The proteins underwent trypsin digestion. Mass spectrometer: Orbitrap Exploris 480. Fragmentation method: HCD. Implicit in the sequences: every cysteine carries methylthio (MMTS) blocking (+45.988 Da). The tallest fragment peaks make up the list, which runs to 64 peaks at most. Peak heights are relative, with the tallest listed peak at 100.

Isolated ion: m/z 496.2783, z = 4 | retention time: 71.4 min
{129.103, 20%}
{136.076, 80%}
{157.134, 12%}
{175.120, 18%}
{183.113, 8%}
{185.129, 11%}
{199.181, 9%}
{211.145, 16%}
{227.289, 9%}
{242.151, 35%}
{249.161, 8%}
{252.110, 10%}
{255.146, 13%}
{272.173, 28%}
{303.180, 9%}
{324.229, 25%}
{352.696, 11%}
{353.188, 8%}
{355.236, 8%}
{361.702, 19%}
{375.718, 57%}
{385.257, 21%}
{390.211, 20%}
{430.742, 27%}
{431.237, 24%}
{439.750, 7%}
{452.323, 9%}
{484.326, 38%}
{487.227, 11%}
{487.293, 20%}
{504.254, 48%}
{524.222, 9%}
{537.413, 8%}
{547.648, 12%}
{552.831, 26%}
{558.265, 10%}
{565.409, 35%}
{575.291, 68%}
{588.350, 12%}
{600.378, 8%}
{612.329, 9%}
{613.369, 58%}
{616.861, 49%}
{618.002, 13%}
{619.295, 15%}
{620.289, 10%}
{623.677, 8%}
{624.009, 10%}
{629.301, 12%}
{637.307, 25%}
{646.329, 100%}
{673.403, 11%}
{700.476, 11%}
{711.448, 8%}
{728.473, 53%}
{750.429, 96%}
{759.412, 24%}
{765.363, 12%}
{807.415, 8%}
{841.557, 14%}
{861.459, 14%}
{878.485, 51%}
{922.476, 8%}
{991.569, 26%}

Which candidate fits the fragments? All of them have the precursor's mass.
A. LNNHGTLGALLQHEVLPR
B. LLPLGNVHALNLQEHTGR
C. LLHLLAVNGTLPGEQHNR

A = LNNHGTLGALLQHEVLPR.

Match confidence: 0.99
Peak labels: y1 = 175.120, y2 = 272.173, y3 = 385.257, y4 = 484.326, y5 = 613.369, y6 = 750.429, y6++ = 375.718, y7 = 878.485, y7++ = 439.750, y8 = 991.569, y9++ = 552.831, y10++ = 588.350, y11++ = 616.861, y12++ = 673.403, y15+++ = 547.648, y17+++ = 623.677, b6 = 637.307, b8 = 807.415, y2-NH3 = 255.146, y7-NH3 = 861.459, y7-H2O++ = 430.742, y7-NH3++ = 431.237, b6-H2O = 619.295, AL-CO internal = 157.134, AL internal = 185.129, LP internal = 211.145, LQ internal = 242.151, NH internal = 252.110, LLQ internal = 355.236, y17+++ isotope = 624.009